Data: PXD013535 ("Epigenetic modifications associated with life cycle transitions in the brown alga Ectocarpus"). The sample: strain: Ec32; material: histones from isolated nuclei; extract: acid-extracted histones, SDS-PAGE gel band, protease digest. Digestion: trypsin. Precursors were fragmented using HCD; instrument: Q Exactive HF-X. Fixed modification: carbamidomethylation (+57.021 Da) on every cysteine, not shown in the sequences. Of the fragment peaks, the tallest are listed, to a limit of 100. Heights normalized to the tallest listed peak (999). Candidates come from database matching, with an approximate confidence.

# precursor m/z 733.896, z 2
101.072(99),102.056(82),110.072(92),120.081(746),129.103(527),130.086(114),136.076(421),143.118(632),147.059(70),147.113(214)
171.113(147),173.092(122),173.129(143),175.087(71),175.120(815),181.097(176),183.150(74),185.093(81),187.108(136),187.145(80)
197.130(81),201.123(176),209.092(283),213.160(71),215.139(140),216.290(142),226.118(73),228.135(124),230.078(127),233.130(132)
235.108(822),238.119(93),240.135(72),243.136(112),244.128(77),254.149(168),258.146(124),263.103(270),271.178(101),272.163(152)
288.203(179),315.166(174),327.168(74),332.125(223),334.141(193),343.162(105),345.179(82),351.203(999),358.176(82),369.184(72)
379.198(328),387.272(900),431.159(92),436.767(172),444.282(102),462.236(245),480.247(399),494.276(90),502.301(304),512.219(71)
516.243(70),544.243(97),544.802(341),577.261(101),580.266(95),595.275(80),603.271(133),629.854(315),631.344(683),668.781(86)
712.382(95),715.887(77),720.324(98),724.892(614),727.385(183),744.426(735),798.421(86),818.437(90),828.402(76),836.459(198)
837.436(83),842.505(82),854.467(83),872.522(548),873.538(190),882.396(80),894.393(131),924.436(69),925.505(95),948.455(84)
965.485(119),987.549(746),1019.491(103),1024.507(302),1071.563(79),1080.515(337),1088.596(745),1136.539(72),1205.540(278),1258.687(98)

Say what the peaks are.
175.120 = y1 +R; 288.203 = y2 +L; 387.272 = y3 +V; 502.301 = y4 +D; 631.344 = y5 +E; 744.426 = y6 +I; 872.522 = y7 +K; 436.767 = y7++; 987.549 = y8 +D; 494.276 = y8++; 1088.596 = y9 +T; 544.802 = y9++; 629.854 = y11++ +GL; 209.092 = b2 +(-17.03)-QP; 379.198 = b4 +GL; 480.247 = b5 +T; 595.275 = b6 +D; 836.459 = b8 +KI; 1080.515 = b10 +ED; 271.178 = y2-NH3; 1071.563 = y9-NH3; 462.236 = b5-H2O; 577.261 = b6-H2O; 818.437 = b8-H2O; 181.097 = a2; 238.119 = a3; 351.203 = a4; 724.892 = precursor-H2O++; 143.118 = internal GL-CO; 171.113 = internal GL; 187.145 = internal LT-CO; 197.130 = internal LT-H2O; 213.160 = internal VL; 215.139 = internal LT; 243.136 = internal IE; 244.128 = internal DK; 254.149 = internal GLT-H2O; 272.163 = internal GLT; 327.168 = internal TDK-H2O; 345.179 = internal TDK; 101.072 = immonium Q; 102.056 = immonium E

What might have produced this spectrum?
(-17.03)-QPGLTDKIEDVLR
Reliability: firm

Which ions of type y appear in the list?
y1, y2, y3, y4, y5, y6, y7, y8, y9 and y11.

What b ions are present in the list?
b2, b4, b5, b6, b8 and b10.

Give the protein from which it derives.
Uncharacterized protein (Esi_0013_0050, D8LE73), residues 38 to 50.

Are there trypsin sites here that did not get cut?
Number missed: 1, directly after K7.